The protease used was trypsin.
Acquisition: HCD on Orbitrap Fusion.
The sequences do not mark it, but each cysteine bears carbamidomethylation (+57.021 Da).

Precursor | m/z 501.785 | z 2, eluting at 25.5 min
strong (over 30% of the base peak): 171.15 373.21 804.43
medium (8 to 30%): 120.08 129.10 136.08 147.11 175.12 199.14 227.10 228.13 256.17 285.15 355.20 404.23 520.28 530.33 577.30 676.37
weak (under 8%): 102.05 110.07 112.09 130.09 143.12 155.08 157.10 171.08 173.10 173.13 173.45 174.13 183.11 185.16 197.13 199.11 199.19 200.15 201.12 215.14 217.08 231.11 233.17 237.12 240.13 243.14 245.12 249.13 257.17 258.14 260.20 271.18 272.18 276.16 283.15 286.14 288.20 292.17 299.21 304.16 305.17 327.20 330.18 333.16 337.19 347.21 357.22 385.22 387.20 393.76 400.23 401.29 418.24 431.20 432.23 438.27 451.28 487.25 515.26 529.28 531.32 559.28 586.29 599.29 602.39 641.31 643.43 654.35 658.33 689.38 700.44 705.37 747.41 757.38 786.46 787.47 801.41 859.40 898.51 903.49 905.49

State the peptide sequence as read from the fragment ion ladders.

Precursor at m/z 501.785 and 2+, hence neutral mass 1001.555 Da.

The y-ion series, read from the C-terminus, with a start of 19.018 (water plus a proton):
y1 147.11: +128.09 = K
y2 276.16: +129.05 = E
y3 373.21: +97.05 = P
y4 520.28: +147.07 = F
y5 577.30: +57.02 = G
y6 676.37: +99.07 = V
y7 747.41: +71.04 = A
y8 804.43: +57.02 = G
y9 903.49: +99.06 = V
From the final y ion to the whole peptide (MH+): 99.07 = V

b-ion series, N-terminus onward, starting at 1.007 (a proton):
b2 199.14: +198.13 = maybe V + V
b3 256.17: +57.03 = G
b4 327.20: +71.03 = A

Matched peptide: VVGAVGFPEK. Calculated mass: 1001.555 Da.

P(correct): 99%
Peak annotations: 373.21 [y3], 171.15 [a2], 804.43 [y8], 199.14 [b2], 577.30 [y5], 129.10 [y1-H2O], 147.11 [y1], 120.08 [imm(F)], 227.10 [PE internal], 256.17 [b3], 676.37 [y6], 520.28 [y4], 228.13 [VGA internal], 285.15 [GAVG internal], 355.20 [y3-H2O], 130.09 [y1-NH3], 276.16 [y2], 903.49 [y9], 299.21 [a4], 258.14 [y2-H2O], 327.20 [b4], 747.41 [y7], 157.10 [VG internal], 102.05 [imm(E)], 199.11 [PE-CO internal], 304.16 [VGF internal]